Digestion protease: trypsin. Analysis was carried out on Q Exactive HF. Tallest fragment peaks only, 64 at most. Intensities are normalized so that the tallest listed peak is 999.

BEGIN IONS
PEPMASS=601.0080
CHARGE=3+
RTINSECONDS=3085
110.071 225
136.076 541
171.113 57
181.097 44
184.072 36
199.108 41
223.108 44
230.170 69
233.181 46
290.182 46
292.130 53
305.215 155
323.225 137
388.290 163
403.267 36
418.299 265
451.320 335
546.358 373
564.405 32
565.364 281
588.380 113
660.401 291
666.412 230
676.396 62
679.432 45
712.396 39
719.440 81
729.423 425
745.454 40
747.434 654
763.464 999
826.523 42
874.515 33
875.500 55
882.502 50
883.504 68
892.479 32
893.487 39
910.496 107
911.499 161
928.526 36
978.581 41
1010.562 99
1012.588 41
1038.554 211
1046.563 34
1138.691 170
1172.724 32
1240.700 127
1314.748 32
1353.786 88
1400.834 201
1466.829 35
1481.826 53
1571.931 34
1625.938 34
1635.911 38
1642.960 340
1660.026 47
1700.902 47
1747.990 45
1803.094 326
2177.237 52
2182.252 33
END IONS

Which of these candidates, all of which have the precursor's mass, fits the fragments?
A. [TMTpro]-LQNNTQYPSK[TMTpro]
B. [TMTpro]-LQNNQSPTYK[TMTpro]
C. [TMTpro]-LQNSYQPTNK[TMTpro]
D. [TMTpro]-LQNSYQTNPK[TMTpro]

C.

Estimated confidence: near certain, 99%
Peak identities:
- y1+, 451.320
- y2+, 565.364
- y3+, 666.412
- y4+, 763.464
- b1+, 418.299
- b2+, 546.358
- b3+, 660.401
- b4+, 747.434
- b5+, 910.496
- b6+, 1038.554
- y4-H2O+, 745.454
- b4-H2O+, 729.423
- b5-H2O+, 892.479
- a4+, 719.440
- a5+, 882.502
- a6+, 1010.562
- internal PT-CO, 171.113
- internal PT-H2O, 181.097
- internal PT, 199.108
- internal YQ, 292.130
- imm(Y), 136.076
- cleaved tag, 305.215